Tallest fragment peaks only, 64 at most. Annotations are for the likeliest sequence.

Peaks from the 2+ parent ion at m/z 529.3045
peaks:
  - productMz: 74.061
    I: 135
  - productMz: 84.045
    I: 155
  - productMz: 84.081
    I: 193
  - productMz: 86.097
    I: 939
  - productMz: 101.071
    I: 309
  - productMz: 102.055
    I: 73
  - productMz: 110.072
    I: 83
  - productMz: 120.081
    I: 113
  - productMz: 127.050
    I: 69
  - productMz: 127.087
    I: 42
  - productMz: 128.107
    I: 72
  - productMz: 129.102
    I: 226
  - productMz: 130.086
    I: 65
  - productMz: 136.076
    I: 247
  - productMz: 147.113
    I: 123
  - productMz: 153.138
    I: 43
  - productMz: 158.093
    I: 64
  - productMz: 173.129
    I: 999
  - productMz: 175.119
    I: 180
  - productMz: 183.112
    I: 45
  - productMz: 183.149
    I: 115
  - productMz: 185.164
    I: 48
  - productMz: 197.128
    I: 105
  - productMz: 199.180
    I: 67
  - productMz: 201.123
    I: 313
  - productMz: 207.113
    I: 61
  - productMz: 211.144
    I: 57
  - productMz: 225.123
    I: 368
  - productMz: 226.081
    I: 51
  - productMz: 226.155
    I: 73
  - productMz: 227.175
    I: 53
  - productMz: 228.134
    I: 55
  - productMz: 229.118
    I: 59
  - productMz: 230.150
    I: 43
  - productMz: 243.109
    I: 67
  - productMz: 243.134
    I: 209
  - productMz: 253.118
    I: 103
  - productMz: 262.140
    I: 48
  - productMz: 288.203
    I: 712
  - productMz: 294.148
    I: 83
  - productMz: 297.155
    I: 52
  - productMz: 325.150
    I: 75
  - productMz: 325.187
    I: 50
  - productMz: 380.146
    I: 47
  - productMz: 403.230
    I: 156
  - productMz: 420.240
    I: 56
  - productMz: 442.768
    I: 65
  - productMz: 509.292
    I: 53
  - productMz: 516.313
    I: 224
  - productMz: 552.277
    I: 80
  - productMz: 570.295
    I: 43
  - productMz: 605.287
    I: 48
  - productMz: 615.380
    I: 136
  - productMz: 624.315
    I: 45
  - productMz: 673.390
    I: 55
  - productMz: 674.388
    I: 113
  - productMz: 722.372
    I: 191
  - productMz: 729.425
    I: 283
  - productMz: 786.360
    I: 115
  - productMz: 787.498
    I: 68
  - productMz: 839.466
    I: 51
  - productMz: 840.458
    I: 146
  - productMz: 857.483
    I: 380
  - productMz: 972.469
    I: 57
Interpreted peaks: 175.119 (y_1 +R), 288.203 (y_2 +L), 403.230 (y_3 +D), 516.313 (y_4 +L), 615.380 (y_5 +V), 729.425 (y_6 +N), 857.483 (y_7 +Q), 201.123 (b_2 +TV), 158.093 (y_1-17), 839.466 (y_7-18), 840.458 (y_7-17), 420.240 (y_7-18(2+)), 183.112 (b_2-18), 74.061 (a_1), 173.129 (a_2), 228.134 (internal-VQ), 229.118 (internal-LD), 243.109 (internal-QN), 84.045 (Imm-Q-17), 86.097 (Imm-L/I), 101.071 (Imm-Q)
Best hit: TVQNVLDLR [0.99]
Mods: none; Elemental formula: C45H80N14O15; Mass error: +1.6 ppm; Taxon: Mus musculus; Precursor neutral mass: 1056.594 Da; Order taken from the database: T1-V2

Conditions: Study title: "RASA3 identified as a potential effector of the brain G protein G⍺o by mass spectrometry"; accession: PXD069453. The sample is from Mus musculus. Experimental condition: material: whole brain lysate immunoprecipitate; treatment: anti-Gαo IP, GTPγS; dose: 100 µM nucleotide; extract: gel plug in-gel tryptic digest. The proteins had been digested by trypsin. Mass spectrometer: Q Exactive Plus.